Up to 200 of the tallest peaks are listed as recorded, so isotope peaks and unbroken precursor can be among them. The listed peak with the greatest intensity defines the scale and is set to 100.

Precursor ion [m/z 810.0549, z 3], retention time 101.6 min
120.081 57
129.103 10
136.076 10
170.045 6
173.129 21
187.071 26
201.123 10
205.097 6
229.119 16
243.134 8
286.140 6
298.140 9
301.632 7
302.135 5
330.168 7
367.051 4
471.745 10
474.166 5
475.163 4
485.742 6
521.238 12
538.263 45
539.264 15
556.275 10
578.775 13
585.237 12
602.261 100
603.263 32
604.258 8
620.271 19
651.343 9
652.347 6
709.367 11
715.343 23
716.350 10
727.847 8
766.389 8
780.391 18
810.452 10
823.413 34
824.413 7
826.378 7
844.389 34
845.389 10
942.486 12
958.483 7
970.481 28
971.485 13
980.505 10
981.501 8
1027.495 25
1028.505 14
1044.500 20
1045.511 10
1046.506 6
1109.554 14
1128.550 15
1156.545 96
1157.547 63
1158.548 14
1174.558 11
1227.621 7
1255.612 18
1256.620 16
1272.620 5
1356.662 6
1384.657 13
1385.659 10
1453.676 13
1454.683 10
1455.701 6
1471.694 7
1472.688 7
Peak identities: 602.261 = y(5), 301.632 = y(5)++, 715.343 = y(6) +L, 844.389 = y(7) +E, 1044.500 = y(9) +SI, 1272.620 = y(11) +VE, 709.367 = b(5), 766.389 = b(6) +G, 823.413 = b(7) +G, 970.481 = b(8) +F, 485.742 = b(8)++, 1027.495 = b(9) +G, 1156.545 = b(10) +E, 578.775 = b(10)++, 1255.612 = b(11) +V, 1384.657 = b(12) +E, 1471.694 = b(13) +S, 129.103 = y(1)-H2O, 538.263 = y(5)-CH4SO, 585.237 = y(5)-NH3, 651.343 = y(6)-CH4SO, 780.391 = y(7)-CH4SO, 826.378 = y(7)-H2O, 980.505 = y(9)-CH4SO, 1109.554 = y(10)-CH4SO, 1453.676 = b(13)-H2O, 942.486 = a(8), 1128.550 = a(10), 1227.621 = a(11), 1356.662 = a(12), 173.129 = internal-SI-CO, 187.071 = internal-GE, 201.123 = internal-SI, 205.097 = internal-FG, 229.119 = internal-EV, 243.134 = internal-IE, 286.140 = internal-GEV, 330.168 = internal-ESI, 120.081 = Imm-F, 136.076 = Imm-Y, 302.135 = y(5)++ iso1, 539.264 = y(5)-CH4SO iso1, 603.263 = y(5) iso1, 652.347 = y(6)-CH4SO iso1, 716.350 = y(6) iso1, 824.413 = b(7) iso1, 845.389 = y(7) iso1, 971.485 = b(8) iso1, 981.501 = y(9)-CH4SO iso1, 1028.505 = b(9) iso1, 1045.511 = y(9) iso1, 1046.506 = y(9) iso2, 1157.547 = b(10) iso1, 1158.548 = b(10) iso2, 1256.620 = b(11) iso1, 1385.659 = b(12) iso1, 1454.683 = b(13)-H2O iso1, 1472.688 = b(13) iso1
Possible sequences: {"IREYFGGFGEVESIELPM[Oxidation]D[Dehydrated]NK": "85%"}
Chemical formula: C109H162N26O35S
Calculated monoisotopic mass: 2427.1417 Da
Share of listed intensity explained: 89%
Backbone bonds with an ion: 12 of 20
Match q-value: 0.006
Taxon: Homo sapiens

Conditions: The sample material stems from Homo sapiens. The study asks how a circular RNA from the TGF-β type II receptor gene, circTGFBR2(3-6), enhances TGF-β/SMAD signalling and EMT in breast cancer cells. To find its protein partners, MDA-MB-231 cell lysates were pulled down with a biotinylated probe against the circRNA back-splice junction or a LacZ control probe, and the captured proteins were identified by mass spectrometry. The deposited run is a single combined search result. Sample conditions: strain: MDA-MB-231; material: cell lysate; extract: RNA pull-down with biotinylated antisense probe, on-bead tryptic digest. Proteolysis: trypsin. Spectra were recorded on Orbitrap Exploris 480 using HCD fragmentation.